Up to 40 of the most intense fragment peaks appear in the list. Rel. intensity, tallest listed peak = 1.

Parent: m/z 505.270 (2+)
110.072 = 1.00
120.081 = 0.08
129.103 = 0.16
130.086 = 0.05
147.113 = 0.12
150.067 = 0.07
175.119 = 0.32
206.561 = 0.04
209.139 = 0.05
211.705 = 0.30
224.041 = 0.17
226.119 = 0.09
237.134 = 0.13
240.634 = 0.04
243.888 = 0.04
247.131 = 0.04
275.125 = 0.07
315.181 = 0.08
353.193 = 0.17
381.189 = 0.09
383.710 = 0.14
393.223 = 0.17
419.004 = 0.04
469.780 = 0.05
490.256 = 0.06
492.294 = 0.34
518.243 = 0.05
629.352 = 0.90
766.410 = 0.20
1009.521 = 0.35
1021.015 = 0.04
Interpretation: GSVHHVAFR
Est. probability: 99%
Modifications: none
Matched intensity: 73%
Bond coverage: 5 of 8
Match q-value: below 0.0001
Source protein: Putative ring-cleaving dioxygenase MhqA (mhqA, O34689)
Protein's organism: Bacillus subtilis
Explained peaks: 175.119 = y1 | 393.223 = y3 | 492.294 = y4 | 629.352 = y5 | 315.181 = y5(2+) | 766.410 = y6 | 383.710 = y6(2+) | 381.189 = b4 | 518.243 = b5 | 226.119 = b3-H2O | 353.193 = a4 | 490.256 = a5 | 209.139 = int VH-CO | 237.134 = int VH | 247.131 = int HH-CO | 275.125 = int HH | 110.072 = imm. H | 120.081 = imm. F

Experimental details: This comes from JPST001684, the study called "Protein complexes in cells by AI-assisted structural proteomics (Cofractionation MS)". Organism: Bacillus subtilis subsp. subtilis str. 168. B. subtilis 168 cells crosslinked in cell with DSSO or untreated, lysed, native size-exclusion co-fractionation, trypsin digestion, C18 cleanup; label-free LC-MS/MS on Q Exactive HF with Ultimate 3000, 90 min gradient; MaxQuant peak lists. For digestion, trypsin was used.